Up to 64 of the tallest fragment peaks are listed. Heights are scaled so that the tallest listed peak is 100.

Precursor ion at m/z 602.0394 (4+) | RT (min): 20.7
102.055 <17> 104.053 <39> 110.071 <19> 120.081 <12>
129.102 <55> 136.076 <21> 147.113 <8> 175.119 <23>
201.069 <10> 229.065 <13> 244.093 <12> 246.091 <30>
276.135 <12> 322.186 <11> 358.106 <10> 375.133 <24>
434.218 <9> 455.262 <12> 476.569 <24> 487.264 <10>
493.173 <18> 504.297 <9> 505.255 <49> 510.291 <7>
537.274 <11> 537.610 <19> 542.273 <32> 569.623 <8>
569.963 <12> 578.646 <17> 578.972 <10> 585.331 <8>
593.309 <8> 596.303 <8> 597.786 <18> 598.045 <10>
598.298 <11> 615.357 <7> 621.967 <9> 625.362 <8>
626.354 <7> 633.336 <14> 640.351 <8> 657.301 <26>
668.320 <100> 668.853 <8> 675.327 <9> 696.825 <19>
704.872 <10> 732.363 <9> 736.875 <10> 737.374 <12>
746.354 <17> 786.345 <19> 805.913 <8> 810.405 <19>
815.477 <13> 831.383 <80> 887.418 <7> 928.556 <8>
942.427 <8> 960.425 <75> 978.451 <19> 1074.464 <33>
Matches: {"TRFVETEDEREVKEDGYFR": "99%"}
Precursor error: -0.4 ppm; Explained intensity: 27%; Bond coverage: 10 of 18; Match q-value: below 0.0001; Protein's organism: Akkermansia muciniphila; Order not fixed by the main ion series: T1-V4, T6-D8, E9-E11, G16-Y17
Marked peaks: 102.055 imm(E), 120.081 imm(F), 136.076 imm(Y), 175.119 y1, 322.186 y2, 476.569 y11^3, 487.264 b4-NH3, 504.297 b4, 542.273 y4, 597.786 parent-NH3^4, 621.967 b15^3, 633.336 b5, 657.301 y5, 696.825 b11^2, 746.354 b12^2, 786.345 y6, 810.405 b13^2, 942.427 y15-H2O^2, 978.451 b8

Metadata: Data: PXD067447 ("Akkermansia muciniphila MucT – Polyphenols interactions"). Origin (species): Akkermansia muciniphila ATCC BAA-835. Proteins were subjected to digestion with trypsin. The spectra come from Orbitrap Exploris 480, and fragmentation was by HCD.